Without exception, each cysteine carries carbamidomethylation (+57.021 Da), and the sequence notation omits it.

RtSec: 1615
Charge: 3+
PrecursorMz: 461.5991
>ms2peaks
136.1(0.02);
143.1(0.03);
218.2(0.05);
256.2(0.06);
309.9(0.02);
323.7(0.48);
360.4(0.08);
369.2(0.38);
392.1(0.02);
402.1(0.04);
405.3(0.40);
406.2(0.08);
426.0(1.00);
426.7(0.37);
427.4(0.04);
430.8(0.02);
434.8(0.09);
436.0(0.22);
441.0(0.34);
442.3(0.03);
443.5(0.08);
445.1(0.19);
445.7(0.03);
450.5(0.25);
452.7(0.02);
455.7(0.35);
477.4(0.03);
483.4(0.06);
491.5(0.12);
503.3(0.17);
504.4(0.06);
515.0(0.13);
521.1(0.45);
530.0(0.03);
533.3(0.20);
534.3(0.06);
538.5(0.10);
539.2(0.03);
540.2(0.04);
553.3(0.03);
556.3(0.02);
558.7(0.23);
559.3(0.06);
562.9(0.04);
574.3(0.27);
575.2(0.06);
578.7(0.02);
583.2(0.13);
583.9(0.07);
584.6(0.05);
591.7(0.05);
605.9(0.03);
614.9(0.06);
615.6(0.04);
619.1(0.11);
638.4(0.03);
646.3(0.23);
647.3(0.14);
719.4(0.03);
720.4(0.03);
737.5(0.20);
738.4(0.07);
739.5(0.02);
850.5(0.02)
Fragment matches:
503.3  y5
574.3  y6 +A
737.5  y7 +Y
369.2  y7++
850.5  y8 +L
426.0  y8++
559.3  y11++ +APV
533.3  b6
646.3  b7 +L
323.7  b7++
405.3  b8++ +Y
441.0  b9++ +A
491.5  b10++ +T
583.2  b12++ +LA
619.1  b13++ +A
556.3  y6-H2O
719.4  y7-H2O
455.7  precursor-H2O+++
136.1  imm. Y
504.4  y5 13C
534.3  b6 13C
575.2  y6 13C
738.4  y7 13C
Sequences that fit:
1. GHAAPVLYATLAAK - 99%
Theoretical neutral mass: 1381.7718 Da; Precursor error: +2.7 ppm; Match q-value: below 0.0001; Neutral mass: 1381.775 Da

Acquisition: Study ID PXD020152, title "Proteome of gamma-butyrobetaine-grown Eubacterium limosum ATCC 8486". Species: Eubacterium limosum. Sample details: strain: ATCC 8486; genome: CP019962.1; material: cells; treatment: gamma-butyrobetaine as growth substrate; dose: 50 mM; medium: defined anaerobic low salt medium. Proteins were cut into peptides with trypsin. What were the spectra measured on? Orbitrap Fusion. Fragment tolerance: 0.5 m/z.